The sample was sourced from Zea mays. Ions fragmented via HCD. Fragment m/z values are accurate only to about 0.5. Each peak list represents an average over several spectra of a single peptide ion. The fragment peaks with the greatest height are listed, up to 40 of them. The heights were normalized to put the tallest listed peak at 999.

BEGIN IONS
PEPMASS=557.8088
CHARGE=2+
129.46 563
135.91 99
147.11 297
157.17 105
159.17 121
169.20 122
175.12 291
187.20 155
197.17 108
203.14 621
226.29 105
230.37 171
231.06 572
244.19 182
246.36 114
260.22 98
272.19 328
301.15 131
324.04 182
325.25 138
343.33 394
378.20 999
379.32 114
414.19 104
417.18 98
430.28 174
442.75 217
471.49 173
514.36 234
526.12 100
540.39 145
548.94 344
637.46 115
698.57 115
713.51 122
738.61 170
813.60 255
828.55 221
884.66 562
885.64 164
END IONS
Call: TEADNIKPVK 99%
Molecular formula: C48H83N13O17; Calculated monoisotopic mass: 1113.6030 Da; Matched intensity: 42%; Bonds covered: 7 of 9; Order taken from the database: T1-E2, N5-I6
Fragment ions:
* 147.11 = y1
* 203.14 = a2
* 231.06 = b2
* 246.36 = y2
* 343.33 = y3
* 417.18 = b4
* 471.49 = y4
* 514.36 = b5-NH3
* 548.94 = prec-H2O²⁺
* 698.57 = y6
* 813.60 = y7
* 884.66 = y8
* 885.64 = y8 M+1